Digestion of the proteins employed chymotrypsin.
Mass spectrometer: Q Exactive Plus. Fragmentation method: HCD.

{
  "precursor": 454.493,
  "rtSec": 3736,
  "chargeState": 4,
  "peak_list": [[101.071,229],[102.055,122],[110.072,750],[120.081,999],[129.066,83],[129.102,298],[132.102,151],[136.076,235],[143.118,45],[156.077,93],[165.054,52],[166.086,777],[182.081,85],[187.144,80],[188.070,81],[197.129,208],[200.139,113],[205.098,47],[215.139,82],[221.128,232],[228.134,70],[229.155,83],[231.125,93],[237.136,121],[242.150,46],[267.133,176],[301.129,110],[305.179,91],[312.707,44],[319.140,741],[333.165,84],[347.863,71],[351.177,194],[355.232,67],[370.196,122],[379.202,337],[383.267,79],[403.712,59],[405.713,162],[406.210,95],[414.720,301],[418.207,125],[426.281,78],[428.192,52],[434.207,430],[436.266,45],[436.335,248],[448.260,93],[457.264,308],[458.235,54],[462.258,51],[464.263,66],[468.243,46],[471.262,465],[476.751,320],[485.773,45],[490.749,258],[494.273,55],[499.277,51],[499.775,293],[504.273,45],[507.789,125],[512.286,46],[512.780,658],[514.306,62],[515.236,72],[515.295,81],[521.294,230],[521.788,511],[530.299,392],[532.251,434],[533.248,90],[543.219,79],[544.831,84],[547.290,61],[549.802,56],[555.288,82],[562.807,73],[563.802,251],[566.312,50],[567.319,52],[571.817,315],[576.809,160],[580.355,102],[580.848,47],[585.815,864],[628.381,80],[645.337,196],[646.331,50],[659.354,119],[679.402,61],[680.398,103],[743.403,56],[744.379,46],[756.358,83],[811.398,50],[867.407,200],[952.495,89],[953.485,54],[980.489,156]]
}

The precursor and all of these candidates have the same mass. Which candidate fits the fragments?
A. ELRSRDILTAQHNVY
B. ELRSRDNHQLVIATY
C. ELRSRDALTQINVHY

Candidate C.

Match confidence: 0.99
Ion assignments: y1 = 182.081, y2 = 319.140, y3 = 418.207, y4 = 532.251, y5 = 645.337, b6++ = 379.202, b7++ = 414.720, b8++ = 471.262, b9++ = 521.788, b10++ = 585.815, y2-H2O = 301.129, b6-H2O++ = 370.196, b7-H2O++ = 405.713, b7-NH3++ = 406.210, b8-H2O++ = 462.258, b9-H2O++ = 512.780, b10-H2O++ = 576.809, a1 = 102.055, a2 = 215.139, int NVH = 351.177, int INVH = 464.263, imm. Q = 101.071, imm. H = 110.072, imm. Y = 136.076